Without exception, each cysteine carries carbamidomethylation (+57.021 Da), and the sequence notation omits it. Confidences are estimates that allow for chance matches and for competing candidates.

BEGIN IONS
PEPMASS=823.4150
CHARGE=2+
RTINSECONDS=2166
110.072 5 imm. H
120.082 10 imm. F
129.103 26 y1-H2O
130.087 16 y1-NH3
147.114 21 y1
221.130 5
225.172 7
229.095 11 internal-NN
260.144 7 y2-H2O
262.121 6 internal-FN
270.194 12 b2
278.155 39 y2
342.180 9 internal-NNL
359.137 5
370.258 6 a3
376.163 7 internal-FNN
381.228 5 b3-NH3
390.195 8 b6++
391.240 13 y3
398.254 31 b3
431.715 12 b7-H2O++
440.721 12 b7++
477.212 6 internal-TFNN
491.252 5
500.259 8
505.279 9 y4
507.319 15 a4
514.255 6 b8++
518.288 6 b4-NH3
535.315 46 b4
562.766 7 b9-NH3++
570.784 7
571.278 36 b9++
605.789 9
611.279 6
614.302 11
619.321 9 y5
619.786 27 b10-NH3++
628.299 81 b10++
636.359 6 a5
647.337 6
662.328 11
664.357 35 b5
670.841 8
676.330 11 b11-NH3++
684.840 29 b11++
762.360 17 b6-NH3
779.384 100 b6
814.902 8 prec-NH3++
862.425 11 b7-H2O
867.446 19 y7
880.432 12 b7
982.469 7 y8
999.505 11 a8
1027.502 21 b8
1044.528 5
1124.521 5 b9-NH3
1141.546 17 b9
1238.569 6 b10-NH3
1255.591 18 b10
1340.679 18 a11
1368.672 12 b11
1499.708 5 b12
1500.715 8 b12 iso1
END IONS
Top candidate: RLQHEDTFNNLMK (confidence 0.99)
Modifications: none | Molecular formula: C70H112N22O22S | Calculated monoisotopic mass: 1644.8042 Da | Explained intensity: 90% | Taxon: Homo sapiens | Observed mass: 1644.815 Da | Order not fixed by the main ion series: R1-L2

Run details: The sample was obtained from Homo sapiens. Fragmentation was done with HCD.